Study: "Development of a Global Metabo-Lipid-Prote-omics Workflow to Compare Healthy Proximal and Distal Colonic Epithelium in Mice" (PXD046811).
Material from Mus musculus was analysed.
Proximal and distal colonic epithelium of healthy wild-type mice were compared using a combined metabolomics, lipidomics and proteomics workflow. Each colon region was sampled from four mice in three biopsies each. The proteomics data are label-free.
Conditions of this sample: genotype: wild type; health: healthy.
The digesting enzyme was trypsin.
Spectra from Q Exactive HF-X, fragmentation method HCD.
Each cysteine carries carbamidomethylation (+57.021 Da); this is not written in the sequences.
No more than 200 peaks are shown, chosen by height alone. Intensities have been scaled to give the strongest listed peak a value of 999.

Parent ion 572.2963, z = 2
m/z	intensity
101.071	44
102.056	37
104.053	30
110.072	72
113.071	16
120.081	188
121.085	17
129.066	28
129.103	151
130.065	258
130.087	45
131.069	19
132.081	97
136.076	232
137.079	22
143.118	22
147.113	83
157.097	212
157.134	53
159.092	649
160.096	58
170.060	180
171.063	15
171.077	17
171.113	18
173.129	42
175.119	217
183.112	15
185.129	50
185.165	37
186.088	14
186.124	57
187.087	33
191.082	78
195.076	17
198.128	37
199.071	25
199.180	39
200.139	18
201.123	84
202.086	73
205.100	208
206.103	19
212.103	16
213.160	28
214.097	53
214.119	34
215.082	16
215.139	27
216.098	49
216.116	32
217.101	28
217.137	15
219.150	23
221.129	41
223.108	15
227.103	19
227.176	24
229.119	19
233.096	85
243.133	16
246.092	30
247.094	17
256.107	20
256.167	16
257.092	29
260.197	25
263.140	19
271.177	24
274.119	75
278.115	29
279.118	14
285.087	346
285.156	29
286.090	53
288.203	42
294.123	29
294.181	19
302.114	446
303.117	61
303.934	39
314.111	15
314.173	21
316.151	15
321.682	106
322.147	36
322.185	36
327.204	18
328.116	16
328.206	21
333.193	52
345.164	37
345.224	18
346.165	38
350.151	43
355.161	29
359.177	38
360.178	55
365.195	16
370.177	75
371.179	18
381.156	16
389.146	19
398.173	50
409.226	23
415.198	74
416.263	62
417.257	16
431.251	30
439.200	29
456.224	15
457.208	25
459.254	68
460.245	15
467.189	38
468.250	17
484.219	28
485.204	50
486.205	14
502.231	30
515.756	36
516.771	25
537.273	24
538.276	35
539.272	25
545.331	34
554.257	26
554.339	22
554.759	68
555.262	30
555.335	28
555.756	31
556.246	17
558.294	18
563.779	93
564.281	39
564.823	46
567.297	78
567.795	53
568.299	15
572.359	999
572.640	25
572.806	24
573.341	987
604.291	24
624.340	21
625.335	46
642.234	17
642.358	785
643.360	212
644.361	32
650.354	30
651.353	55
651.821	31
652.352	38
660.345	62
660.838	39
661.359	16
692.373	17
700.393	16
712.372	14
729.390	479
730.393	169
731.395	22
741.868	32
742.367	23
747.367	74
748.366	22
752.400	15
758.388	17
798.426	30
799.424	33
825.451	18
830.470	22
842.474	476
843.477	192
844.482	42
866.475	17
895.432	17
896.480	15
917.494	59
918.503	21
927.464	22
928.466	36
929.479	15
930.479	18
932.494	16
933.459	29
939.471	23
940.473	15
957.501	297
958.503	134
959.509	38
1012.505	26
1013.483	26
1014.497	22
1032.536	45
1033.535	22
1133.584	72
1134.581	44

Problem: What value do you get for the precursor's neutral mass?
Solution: First m/z − 1.00728, then × 2: 1142.578 Da.

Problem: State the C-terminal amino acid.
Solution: Arginine, symbol R.

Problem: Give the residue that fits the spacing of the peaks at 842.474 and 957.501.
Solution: Gap of 115.027 observed, consistent with residue mass 115.027 for aspartate (D).

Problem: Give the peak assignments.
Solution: 175.119 (y1 +R); 288.203 (y2 +I); 416.263 (y3 +Q); 642.358 (y5 +PE); 321.682 (y5^2); 729.390 (y6 +S); 365.195 (y6^2); 842.474 (y7 +L); 957.501 (y8 +D); 302.114 (b2 +WD); 415.198 (b3 +L); 502.231 (b4 +S); 271.177 (y2-17); 625.335 (y5-17); 825.451 (y7-17); 484.219 (b4-18); 274.119 (a2); 563.779 (p-17^2); 173.129 (internal-LS-28); 183.112 (internal-LS-18); 201.123 (internal-LS); 227.103 (internal-PE); 229.119 (internal-DL); 316.151 (internal-DLS); 355.161 (internal-PEQ); 468.250 (internal-PEQI); 101.071 (imm Q); 102.056 (imm E); 159.092 (imm W); 160.096 (imm W isotope); 303.117 (b2 isotope); 322.185 (y5^2 isotope); 564.281 (p-17^2 isotope); 643.360 (y5 isotope); 644.361 (y5 2nd isotope); 730.393 (y6 isotope); 731.395 (y6 2nd isotope); 843.477 (y7 isotope); 844.482 (y7 2nd isotope); 958.503 (y8 isotope); 959.509 (y8 2nd isotope)

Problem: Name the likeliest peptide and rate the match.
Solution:
1. WDLSPEQIR 99%

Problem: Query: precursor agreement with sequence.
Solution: The expected m/z is 572.2933, making the error +5.3 ppm.

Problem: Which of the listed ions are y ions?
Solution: y1, y2, y3, y5, y6, y7 and y8.

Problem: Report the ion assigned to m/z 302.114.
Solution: The peak at m/z 302.114 belongs to b2, i.e. the first 2 residues (WD), charge 1+.

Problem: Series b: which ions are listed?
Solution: b2, b3 and b4.